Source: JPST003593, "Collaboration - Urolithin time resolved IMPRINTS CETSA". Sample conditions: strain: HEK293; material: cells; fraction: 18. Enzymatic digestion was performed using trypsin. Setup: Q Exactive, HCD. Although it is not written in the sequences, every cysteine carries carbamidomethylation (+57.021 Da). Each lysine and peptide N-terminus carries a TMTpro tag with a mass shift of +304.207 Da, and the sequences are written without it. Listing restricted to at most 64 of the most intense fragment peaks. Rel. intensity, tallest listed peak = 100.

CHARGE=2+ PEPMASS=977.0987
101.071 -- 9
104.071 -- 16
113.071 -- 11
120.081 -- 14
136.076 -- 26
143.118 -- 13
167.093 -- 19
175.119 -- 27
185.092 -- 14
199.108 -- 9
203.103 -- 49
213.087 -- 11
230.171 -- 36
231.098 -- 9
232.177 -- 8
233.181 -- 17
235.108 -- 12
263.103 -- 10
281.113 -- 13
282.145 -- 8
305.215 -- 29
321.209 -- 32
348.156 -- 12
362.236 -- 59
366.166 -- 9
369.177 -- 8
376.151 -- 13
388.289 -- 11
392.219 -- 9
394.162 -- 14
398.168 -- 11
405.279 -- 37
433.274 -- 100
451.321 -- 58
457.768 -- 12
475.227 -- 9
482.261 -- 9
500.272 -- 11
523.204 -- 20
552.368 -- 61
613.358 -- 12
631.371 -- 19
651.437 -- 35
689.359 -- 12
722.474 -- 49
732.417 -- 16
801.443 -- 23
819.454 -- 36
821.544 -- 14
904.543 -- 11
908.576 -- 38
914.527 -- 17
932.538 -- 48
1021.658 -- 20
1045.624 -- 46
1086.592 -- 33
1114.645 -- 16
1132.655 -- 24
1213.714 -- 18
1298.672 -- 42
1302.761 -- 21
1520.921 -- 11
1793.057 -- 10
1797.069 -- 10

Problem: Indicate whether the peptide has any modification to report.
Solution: No.

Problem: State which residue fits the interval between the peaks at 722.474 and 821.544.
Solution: It works out to 99.070, which fits valine (V) (residue mass 99.068).

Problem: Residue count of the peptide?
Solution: Length: 14 residues.

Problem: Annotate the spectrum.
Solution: 185.092 internal-TT-H2O, 199.108 internal-PT, 203.103 internal-TT, 305.215 tag ion, 362.236 b1, 405.279 a2, 433.274 b2, 451.321 y1, 500.272 internal-PTTSL, 552.368 y2, 613.358 b4-H2O, 631.371 b4, 651.437 y3, 722.474 y4, 732.417 b5, 801.443 b6-H2O, 819.454 b6, 821.544 y5, 904.543 a7, 908.576 y6, 914.527 b7-H2O, 932.538 b7, 1021.658 y7, 1045.624 b8, 1114.645 b9-H2O, 1132.655 b9, 1213.714 b10-H2O, 1302.761 b11, 1520.921 y12

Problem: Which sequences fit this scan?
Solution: GAPTTSLISVAVTK
Estimated probability: 0.99

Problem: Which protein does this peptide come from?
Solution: Alpha-aminoadipic semialdehyde dehydrogenase (ALDH7A1, P49419), residues 219 to 232.

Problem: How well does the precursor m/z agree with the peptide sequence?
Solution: m/z (calc) = 977.0974; error = +1.3 ppm.

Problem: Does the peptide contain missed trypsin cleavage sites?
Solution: None present.

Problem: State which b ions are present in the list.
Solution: b1, b2, b4, b5, b6, b7, b8, b9 and b11.